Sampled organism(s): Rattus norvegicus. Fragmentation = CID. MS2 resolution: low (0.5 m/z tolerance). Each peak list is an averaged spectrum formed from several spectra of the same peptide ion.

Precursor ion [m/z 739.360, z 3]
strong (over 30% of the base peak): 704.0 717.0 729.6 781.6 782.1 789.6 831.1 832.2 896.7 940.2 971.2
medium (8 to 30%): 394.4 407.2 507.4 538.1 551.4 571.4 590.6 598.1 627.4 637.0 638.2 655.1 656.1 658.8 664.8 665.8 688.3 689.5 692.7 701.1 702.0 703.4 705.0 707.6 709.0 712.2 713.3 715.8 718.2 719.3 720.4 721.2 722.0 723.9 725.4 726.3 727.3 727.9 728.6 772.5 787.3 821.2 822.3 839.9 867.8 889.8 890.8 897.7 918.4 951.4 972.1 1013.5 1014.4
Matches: {"Q[Gln->pyro-Glu]LLSMVC[Carbamidomethyl]EMKPEVHVNYR": "very high, 99%"}
Chemical formula: C96H154N26O28S3; Theoretical neutral mass: 2215.0588 Da; Share of listed intensity explained: 26%; Bonds covered: 8 of 17
Annotated peaks:
  831.1 y13²⁺
  781.6 y12²⁺
  940.2 y15²⁺ or b16²⁺
  896.7 y14²⁺
  1013.5 y8
  571.4 y9²⁺
  637.0 y10²⁺
  551.4 y4
  688.3 y5
  1014.4 y8 13C
  407.2 b4-H2O